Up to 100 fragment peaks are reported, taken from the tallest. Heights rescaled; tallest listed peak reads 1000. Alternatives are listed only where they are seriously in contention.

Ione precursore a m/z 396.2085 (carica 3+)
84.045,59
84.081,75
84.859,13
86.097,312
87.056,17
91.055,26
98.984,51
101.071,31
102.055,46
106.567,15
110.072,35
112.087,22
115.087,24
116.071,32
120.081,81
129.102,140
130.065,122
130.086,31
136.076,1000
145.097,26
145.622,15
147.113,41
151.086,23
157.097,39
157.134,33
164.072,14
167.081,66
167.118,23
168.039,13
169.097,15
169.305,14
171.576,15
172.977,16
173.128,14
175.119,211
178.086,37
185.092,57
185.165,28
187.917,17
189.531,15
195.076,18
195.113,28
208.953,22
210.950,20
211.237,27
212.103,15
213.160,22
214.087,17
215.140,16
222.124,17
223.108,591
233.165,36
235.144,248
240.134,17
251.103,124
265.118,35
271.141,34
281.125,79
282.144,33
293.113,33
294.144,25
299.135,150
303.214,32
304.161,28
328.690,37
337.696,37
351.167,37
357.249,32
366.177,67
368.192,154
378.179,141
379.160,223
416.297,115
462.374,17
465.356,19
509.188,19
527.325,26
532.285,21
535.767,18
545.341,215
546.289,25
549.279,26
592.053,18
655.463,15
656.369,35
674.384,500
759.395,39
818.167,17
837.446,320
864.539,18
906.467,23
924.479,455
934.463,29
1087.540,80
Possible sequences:
1. VYSYEELKR - 0.99
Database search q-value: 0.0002; Organism: Nitrososphaera viennensis; Precursor neutral mass: 1185.604 Da
Fragment matches: y1 175.119 | y2 303.214 | y3 416.297 | y4 545.341 | y5 674.384 | y5²⁺ 337.696 | y6 837.446 | y7 924.479 | y8 1087.540 | y4-H2O 527.325 | y5-H2O 656.369 | y5-H2O²⁺ 328.690 | y7-H2O 906.467 | y8-NH3²⁺ 535.767 | a2 235.144 | int YS-CO 223.108 | int YS 251.103 | int YE-CO 265.118 | int YE 293.113 | int SYEE 509.188 | E-H2O immonium 84.045 | K-NH3 immonium 84.081 | L/I immonium 86.097 | E immonium 102.055 | R-NH3 immonium 112.087 | Y immonium 136.076

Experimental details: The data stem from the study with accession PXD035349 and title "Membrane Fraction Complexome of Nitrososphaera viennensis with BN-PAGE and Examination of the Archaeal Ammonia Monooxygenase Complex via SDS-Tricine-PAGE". The origin of the sample is Nitrososphaera viennensis EN76. Conditions of this sample: strain: EN76; material: membrane fraction; medium: freshwater medium with ammonium chloride and pyruvate; setting: continuous bioreactor culture; extract: n-dodecyl-beta-D-maltoside solubilised membrane proteins, gel bands. Proteins were digested with trypsin. Note that the instrument was Q Exactive HF. Note that fragments of known charge are reported as if singly charged.